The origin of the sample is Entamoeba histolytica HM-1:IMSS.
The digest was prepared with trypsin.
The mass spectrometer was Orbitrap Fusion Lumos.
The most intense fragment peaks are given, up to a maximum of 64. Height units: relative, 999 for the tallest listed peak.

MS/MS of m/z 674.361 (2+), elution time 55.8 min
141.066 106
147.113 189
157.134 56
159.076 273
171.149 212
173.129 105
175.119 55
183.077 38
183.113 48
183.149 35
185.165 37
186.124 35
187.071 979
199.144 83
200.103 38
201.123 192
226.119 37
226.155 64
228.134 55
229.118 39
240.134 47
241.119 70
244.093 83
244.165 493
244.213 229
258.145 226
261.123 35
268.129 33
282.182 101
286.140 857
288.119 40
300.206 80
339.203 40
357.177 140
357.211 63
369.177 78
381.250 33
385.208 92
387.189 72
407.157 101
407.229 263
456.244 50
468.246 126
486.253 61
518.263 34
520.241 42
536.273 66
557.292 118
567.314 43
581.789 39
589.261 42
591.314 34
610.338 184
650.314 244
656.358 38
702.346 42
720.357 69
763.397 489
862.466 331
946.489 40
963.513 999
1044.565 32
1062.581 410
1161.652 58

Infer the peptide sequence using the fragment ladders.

Converting the precursor at m/z 674.361 (2+) to neutral mass gives 1346.707 Da.

y series, read from the C-terminus, starting from water plus a proton (19.018):
y1 147.113: +128.095 = K
y2 244.165: +97.052 = P
y3 407.229: +163.064 = Y
y4 536.273: +129.044 = E
y5 650.314: +114.041 = N
y6 763.397: +113.083 = L/I
y7 862.466: +99.069 = V
y8 963.513: +101.047 = T
y9 1062.581: +99.068 = V
y10 1161.652: +99.071 = V
From the last y ion to the whole peptide (MH+): 186.06 = possibly W, or A + D, or E + G (order not shown)

The b-ion series, read from the N-terminus, with a start of 1.007 (one proton):
b? 187.071: +186.064 = possibly W, or A + D, or E + G (order not shown)
b? 286.140: +99.069 = V
b? 385.208: +99.068 = V
b? 486.253: +101.045 = T

Together the steps give [186.064 Da]VVTVLNEYPK, with each open stretch written as its mass. Any L could be I.

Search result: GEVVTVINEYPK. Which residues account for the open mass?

186.064 Da is GE, whose residues add up to 186.064.
Calculated mass 1346.708 Da; observed 1346.707 Da.

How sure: 99%
Peak identities: 147.113 (y(1)); 244.165 (y(2)); 407.229 (y(3)); 536.273 (y(4)); 650.314 (y(5)); 763.397 (y(6)); 862.466 (y(7)); 963.513 (y(8)); 1062.581 (y(9)); 1161.652 (y(10)); 187.071 (b(2)); 286.140 (b(3)); 385.208 (b(4)); 486.253 (b(5)); 226.155 (y(2)-18); 518.263 (y(4)-18); 946.489 (y(8)-17); 1044.565 (y(9)-18); 268.129 (b(3)-18); 468.246 (b(5)-18); 567.314 (b(6)-18); 159.076 (a(2)); 258.145 (a(3)); 357.211 (a(4)); 171.149 (internal-VV-28); 173.129 (internal-VT-28); 183.113 (internal-VT-18); 199.144 (internal-VV); 201.123 (internal-VT); 228.134 (internal-IN); 229.118 (internal-EV); 244.093 (internal-NE); 261.123 (internal-YP); 357.177 (internal-INE); 407.157 (internal-NEY); 456.244 (internal-VINE); 520.241 (internal-INEY)